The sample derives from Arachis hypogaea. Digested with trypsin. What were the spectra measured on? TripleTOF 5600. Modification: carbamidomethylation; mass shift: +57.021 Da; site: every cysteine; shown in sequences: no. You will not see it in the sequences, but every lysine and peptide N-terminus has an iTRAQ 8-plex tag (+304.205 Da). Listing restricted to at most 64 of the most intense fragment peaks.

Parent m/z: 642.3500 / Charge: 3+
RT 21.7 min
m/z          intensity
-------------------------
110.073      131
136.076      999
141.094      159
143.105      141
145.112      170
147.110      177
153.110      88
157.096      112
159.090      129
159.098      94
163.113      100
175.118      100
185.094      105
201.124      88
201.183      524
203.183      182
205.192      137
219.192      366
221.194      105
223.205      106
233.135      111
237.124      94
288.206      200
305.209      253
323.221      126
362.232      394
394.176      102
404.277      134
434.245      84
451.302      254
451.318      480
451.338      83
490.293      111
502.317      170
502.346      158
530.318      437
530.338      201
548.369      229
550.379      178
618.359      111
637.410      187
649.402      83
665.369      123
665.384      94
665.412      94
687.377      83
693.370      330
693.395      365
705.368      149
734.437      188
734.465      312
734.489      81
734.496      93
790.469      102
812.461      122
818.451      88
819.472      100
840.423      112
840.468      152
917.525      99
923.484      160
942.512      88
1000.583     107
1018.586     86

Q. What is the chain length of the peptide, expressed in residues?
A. 12 residues.

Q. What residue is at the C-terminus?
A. Lysine [K].

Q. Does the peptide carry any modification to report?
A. No.

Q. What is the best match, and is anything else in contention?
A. GPAYFTYSPSVK
ID confidence: confident, 99%

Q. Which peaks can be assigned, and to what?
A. 136.076 (imm. Y) | 451.318 (y1) | 530.318 (b3) | 362.232 (b1) | 693.395 (b4) | 734.465 (y4) | 305.209 (whole tag) | 637.410 (y3) | 550.379 (y2) | 502.317 (a3) | 923.484 (b6-H2O) | 840.468 (b5) | 812.461 (a5) | 665.384 (a4)

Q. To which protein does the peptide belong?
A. Histone-lysine N-methyltransferase (Ahy_B06g083715, A0A444YQF6), residues 449 to 460 (shared; other genes: 1).

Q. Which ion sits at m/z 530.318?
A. The ion observed at m/z 530.318 is b3. It represents the first 3 residues (GPA), charge 1+.

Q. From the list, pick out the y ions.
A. y1, y2, y3 and y4.